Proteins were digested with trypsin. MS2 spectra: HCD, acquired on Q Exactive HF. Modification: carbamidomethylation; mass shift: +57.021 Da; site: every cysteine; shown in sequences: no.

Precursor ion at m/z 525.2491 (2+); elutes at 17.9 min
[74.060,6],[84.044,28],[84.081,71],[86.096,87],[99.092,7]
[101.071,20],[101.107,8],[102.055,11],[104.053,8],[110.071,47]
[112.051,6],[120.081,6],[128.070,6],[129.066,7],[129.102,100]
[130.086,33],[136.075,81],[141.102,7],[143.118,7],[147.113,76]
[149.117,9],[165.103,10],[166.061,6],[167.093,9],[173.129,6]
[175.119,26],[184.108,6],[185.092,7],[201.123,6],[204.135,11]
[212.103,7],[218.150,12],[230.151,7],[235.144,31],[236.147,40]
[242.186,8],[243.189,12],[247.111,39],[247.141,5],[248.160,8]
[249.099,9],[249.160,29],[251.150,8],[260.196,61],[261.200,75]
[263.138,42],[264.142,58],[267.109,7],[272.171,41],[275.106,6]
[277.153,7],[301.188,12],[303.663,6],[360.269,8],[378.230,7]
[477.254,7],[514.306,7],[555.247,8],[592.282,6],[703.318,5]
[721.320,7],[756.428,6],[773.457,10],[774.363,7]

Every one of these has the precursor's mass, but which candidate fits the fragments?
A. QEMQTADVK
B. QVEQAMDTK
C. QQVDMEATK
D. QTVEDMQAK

D, peptide QTVEDMQAK. b and y ion matches: 1 for A, 2 for B, 2 for C and 5 for D.

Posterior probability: 0.99
Fragment annotation: 147.113 (y1+); 218.150 (y2+); 477.254 (y4+); 592.282 (y5+); 721.320 (y6+); 129.102 (y1-H2O+); 130.086 (y1-NH3+); 201.123 (y2-NH3+); 703.318 (y6-H2O+); 212.103 (b2-H2O+); 555.247 (b5-H2O+); 101.071 (a1+); 301.188 (a3+); 74.060 (imm(T)); 84.044 (imm(E-H2O)); 84.081 (imm(K-NH3)); 101.107 (imm(K)); 102.055 (imm(E)); 104.053 (imm(M))